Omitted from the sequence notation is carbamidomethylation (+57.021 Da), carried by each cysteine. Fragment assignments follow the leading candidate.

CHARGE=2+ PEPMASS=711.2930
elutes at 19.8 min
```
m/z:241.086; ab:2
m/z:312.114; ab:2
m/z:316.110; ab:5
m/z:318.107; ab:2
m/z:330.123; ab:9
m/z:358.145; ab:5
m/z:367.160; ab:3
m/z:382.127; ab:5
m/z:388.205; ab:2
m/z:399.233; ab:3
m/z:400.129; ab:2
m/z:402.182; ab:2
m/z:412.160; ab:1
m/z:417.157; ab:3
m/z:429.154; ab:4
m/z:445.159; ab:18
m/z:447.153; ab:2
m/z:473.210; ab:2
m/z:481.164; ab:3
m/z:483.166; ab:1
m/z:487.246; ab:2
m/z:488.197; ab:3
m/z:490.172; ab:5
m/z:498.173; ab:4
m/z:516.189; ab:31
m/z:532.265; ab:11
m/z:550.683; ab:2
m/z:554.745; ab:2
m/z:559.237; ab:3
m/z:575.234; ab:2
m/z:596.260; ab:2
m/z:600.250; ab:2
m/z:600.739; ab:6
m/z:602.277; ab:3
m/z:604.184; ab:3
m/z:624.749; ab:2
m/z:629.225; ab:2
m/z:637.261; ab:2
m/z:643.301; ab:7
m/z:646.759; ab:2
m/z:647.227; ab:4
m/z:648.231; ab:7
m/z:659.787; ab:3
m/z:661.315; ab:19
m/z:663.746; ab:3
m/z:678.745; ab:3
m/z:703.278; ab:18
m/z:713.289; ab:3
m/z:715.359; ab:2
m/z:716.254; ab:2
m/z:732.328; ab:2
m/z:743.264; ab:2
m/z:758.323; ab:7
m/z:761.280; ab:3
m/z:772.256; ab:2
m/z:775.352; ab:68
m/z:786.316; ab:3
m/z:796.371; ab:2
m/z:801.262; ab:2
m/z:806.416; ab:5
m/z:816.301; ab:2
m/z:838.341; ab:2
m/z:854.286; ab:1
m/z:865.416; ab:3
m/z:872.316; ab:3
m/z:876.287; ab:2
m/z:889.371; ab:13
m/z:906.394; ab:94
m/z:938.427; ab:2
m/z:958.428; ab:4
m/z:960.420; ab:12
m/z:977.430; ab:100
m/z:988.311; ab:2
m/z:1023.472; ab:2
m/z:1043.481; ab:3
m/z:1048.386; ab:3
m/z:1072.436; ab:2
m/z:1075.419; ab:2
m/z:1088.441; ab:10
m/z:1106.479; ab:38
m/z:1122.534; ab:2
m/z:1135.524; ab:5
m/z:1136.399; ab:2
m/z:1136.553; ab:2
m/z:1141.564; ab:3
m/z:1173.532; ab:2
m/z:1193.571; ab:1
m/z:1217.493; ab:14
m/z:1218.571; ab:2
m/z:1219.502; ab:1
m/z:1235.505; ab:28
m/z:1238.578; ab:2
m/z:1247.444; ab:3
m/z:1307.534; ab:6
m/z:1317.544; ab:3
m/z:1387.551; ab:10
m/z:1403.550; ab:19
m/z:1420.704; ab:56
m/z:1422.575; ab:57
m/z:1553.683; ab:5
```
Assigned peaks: y4 532.265, y5 661.315, y6 775.352, y7 906.394, y8 977.430, y9 1106.479, y10 1235.505, b3 316.110, b4 445.159, b5 516.189, b6 647.227, b7 761.280, b11 1247.444, y3-H2O 399.233, y5-H2O 643.301, y6-NH3 758.323, y7-NH3 889.371, y8-NH3 960.420, y9-H2O 1088.441, y10-H2O 1217.493, b5-H2O 498.173, b6-H2O 629.225, b7-H2O 743.264, b8-H2O 872.316, b9-NH3 988.311, a4 417.157, a5 488.197
Shortlist:
1) DAEEAMNEDELR: confident
Theoretical neutral mass: 1420.5776 Da | Error: -4.4 ppm | Bonds covered: 8 of 11 | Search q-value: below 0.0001 | Protein: ribonuclease H (PDIGIT_LOCUS4002, A0A9W4U8H7) | Protein's organism: Periconia digitata | Neutral mass: 1420.571 Da | Residues the ladder does not order: D1-A2, D9-L11

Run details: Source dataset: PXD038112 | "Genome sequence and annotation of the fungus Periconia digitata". The sample was taken from Periconia digitata. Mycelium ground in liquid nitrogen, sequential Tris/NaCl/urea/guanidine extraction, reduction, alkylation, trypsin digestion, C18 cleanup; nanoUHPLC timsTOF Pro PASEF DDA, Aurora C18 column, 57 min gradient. Sample details: strain: Y3 (CNCM I-4278); material: mycelium. Enzyme used for proteolysis: trypsin. Data were collected on timsTOF Pro.